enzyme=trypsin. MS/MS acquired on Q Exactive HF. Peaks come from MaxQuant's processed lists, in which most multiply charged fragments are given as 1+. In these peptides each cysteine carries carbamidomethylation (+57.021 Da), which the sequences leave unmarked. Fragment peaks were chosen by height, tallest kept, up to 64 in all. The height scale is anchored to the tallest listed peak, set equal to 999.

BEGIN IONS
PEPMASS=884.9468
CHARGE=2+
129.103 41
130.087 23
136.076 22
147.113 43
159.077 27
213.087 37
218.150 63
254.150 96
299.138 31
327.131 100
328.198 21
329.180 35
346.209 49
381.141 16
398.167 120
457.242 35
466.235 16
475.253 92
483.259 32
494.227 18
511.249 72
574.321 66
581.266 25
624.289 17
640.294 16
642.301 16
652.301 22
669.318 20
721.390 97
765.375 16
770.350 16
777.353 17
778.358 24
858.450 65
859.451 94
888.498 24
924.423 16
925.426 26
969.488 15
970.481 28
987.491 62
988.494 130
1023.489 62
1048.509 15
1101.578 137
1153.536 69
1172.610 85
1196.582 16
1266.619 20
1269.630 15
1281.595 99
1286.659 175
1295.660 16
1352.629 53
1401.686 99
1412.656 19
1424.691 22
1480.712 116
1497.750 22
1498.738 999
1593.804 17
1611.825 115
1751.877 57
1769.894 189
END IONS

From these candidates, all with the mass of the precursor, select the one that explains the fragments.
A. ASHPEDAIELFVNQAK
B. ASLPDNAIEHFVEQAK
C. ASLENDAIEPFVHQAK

B (ASLPDNAIEHFVEQAK). Count the b and y ions that match: 4 for A, 12 for B and 6 for C.

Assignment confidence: fairly confident, 95%
Fragment ions: y1-H2O+ 129.10; y1-NH3+ 130.09; y1+ 147.11; b2+ 159.08; y2+ 218.15; b3-H2O+ 254.15; int. PDN 327.13; y3-H2O+ 328.20; y3-NH3+ 329.18; y3+ 346.21; int. PDNA 398.17; y4-H2O+ 457.24; b5-H2O+ 466.24; y4+ 475.25; int. PDNAI 511.25; y5+ 574.32; int. PDNAIE 640.29; b7-NH3+ 652.30; b7+ 669.32; y6+ 721.39; b8-NH3+ 765.38; y7+ 858.45; y8-H2O+ 969.49; y8+ 987.49; b10+ 1048.51; y13-NH3+ 1480.71; y13+ 1497.75; y14-NH3+ 1593.80